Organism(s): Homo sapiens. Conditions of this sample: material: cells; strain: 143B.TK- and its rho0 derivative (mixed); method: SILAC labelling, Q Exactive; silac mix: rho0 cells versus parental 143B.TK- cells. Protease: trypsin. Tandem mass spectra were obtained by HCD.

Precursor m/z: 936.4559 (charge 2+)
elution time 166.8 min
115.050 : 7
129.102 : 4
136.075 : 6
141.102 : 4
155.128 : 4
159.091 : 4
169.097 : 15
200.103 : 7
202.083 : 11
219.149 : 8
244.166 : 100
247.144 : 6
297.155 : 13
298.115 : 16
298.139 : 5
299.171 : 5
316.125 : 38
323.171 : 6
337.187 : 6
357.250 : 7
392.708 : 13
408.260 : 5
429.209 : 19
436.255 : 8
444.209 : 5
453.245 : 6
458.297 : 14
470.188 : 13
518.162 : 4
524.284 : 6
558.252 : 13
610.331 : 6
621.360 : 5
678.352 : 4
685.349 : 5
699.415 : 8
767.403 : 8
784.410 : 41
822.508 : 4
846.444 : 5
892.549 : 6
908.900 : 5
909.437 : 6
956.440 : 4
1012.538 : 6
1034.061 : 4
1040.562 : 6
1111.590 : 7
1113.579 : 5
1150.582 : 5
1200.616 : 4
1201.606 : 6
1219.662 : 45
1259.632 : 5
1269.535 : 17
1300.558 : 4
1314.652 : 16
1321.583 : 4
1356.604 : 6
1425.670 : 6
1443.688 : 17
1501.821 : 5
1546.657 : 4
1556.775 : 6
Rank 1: [+43.0058]-ASNLENSTYDLYTIPK
How sure: firm
Runners-up: none
Modifications: carbamylation on the N-terminus | Molecular formula: C82H126N20O30 | Calculated mass: 1870.8949 Da | Precursor mass error: +1.3 ppm | Share of listed intensity explained: 45% | Bond coverage: 12 of 15 | Protein: Coatomer subunit alpha (COPA, P53621) | Protein positions: 383-398 | Neutral mass: 1870.897 Da | Order taken from the database: Y9-L11, P15-K16
Peak assignments:
115.050 : 7 b1
129.102 : 4 y1-H2O
136.075 : 6 immonium Y
141.102 : 4 none
155.128 : 4 none
159.091 : 4 none
169.097 : 15 none
200.103 : 7 none
202.083 : 11 b2
219.149 : 8 none
244.166 : 100 y2
247.144 : 6 none
297.155 : 13 none
298.115 : 16 b3-H2O
298.139 : 5 none
299.171 : 5 none
316.125 : 38 b3
323.171 : 6 none
337.187 : 6 none
357.250 : 7 y3
392.708 : 13 none
408.260 : 5 none
429.209 : 19 b4
436.255 : 8 none
444.209 : 5 int SNLE
453.245 : 6 none
458.297 : 14 y4
470.188 : 13 none
518.162 : 4 none
524.284 : 6 none
558.252 : 13 b5
610.331 : 6 none
621.360 : 5 y5
678.352 : 4 none
685.349 : 5 none
699.415 : 8 none
767.403 : 8 none
784.410 : 41 none
822.508 : 4 none
846.444 : 5 none
892.549 : 6 none
908.900 : 5 none
909.437 : 6 none
956.440 : 4 none
1012.538 : 6 y8
1034.061 : 4 none
1040.562 : 6 none
1111.590 : 7 none
1113.579 : 5 y9
1150.582 : 5 none
1200.616 : 4 y10
1201.606 : 6 none
1219.662 : 45 none
1259.632 : 5 none
1269.535 : 17 none
1300.558 : 4 none
1314.652 : 16 y11
1321.583 : 4 none
1356.604 : 6 none
1425.670 : 6 none
1443.688 : 17 y12
1501.821 : 5 none
1546.657 : 4 none
1556.775 : 6 y13